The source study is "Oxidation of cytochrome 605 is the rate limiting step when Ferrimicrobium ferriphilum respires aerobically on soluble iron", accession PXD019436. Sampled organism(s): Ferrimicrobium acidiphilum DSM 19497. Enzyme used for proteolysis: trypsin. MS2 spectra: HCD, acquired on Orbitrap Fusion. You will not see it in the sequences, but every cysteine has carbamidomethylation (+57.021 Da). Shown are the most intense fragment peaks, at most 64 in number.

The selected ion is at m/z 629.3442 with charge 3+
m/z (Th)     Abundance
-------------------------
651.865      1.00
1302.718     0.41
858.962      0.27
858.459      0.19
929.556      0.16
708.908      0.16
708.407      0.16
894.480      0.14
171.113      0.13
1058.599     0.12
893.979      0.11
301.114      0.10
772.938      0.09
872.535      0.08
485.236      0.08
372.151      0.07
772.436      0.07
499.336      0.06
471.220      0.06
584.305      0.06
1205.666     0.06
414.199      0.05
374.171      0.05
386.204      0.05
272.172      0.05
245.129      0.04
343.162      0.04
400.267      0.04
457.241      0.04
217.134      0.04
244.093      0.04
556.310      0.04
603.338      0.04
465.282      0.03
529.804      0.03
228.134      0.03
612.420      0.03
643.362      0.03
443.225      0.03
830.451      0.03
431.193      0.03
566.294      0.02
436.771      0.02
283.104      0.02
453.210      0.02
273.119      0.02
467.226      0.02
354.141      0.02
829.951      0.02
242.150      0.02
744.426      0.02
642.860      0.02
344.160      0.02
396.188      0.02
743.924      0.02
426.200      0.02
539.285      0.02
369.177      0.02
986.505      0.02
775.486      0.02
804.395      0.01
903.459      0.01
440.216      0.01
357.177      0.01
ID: VAGDGAIPFEGPYIVKPR
Assignment confidence: very high
Monoisotopic mass: 1885.0098 Da; Cleavages seen: 16 of 17; Protein: D-alanine--D-alanine ligase (ddl, A0A0D8FRK4); Location: 157-174
Annotated peaks:
m/z 171.11: b2
m/z 217.13: internal-PF-CO
m/z 228.13: b3
m/z 242.15: internal-GAI
m/z 244.09: internal-AGD
m/z 245.13: internal-PF
m/z 272.17: y2
m/z 301.11: internal-AGDG
m/z 343.16: b4
m/z 357.18: internal-DGAI
m/z 374.17: internal-PFE
m/z 400.27: y3
m/z 431.19: internal-PFEG
m/z 436.77: y7²⁺
m/z 443.23: a6
m/z 453.21: b6-H2O
m/z 465.28: y8²⁺
m/z 471.22: b6
m/z 499.34: y4
m/z 529.80: y9²⁺
m/z 556.31: a7
m/z 566.29: b7-H2O
m/z 584.31: b7
m/z 603.34: y10²⁺
m/z 612.42: y5
m/z 642.86: y11-H2O²⁺
m/z 643.36: y11-H2O²⁺ M+1
m/z 651.87: y11²⁺
m/z 708.41: y12²⁺
m/z 708.91: y12²⁺ M+1
m/z 743.92: y13²⁺
m/z 744.43: y13²⁺ M+1
m/z 772.44: y14²⁺
m/z 772.94: y14²⁺ M+1
m/z 775.49: y6
m/z 829.95: y15²⁺
m/z 830.45: y15²⁺ M+1
m/z 858.46: y16²⁺
m/z 858.96: y16²⁺ M+1
m/z 872.54: y7
m/z 893.98: y17²⁺
m/z 894.48: y17²⁺ M+1
m/z 929.56: y8
m/z 1058.60: y9
m/z 1205.67: y10
m/z 1302.72: y11